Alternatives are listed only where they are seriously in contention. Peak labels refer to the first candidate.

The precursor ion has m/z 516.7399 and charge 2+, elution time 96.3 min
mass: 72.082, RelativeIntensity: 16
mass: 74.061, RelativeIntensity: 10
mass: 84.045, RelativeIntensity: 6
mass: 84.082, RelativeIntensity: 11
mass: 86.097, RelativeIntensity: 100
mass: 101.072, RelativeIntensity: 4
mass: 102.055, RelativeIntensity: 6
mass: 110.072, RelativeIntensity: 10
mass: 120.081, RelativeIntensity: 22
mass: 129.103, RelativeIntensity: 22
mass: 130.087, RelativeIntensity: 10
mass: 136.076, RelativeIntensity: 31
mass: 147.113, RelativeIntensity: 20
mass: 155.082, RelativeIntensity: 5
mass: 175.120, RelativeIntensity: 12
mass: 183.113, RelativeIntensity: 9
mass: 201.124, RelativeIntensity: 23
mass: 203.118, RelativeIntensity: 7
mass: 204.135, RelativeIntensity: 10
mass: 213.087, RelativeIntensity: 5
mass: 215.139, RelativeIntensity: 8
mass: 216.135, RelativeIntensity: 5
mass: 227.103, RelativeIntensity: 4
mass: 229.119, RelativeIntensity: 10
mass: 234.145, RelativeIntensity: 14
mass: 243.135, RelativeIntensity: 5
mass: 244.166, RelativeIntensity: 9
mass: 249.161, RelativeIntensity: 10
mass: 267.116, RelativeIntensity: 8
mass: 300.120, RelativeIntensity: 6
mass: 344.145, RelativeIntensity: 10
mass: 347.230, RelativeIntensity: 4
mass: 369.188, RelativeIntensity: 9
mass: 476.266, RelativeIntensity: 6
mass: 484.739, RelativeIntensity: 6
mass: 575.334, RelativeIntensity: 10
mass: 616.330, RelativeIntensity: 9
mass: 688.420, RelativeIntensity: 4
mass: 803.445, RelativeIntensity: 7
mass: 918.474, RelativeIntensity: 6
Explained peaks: 86.097 -> Imm-L/I | 136.076 -> Imm-Y | 201.124 -> int LS | 120.081 -> Imm-F | 129.103 -> y1-H2O | 147.113 -> y1 | 234.145 -> y2 | 84.082 -> Imm-K-NH3 | 130.087 -> y1-NH3 | 183.113 -> int LS-H2O | 267.116 -> a2 | 102.055 -> Imm-E | 84.045 -> Imm-E-H2O | 216.135 -> y2-H2O | 347.230 -> y3
Candidates:
#1 MYDEFLSK [0.45]
#2 M(+15.99)FEDFLSK [0.15]

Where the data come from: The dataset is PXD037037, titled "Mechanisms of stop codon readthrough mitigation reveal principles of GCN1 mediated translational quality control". Species in the dataset: Caenorhabditis elegans and Homo sapiens. Cleavage enzyme: trypsin. These are HCD spectra acquired on Q Exactive HF.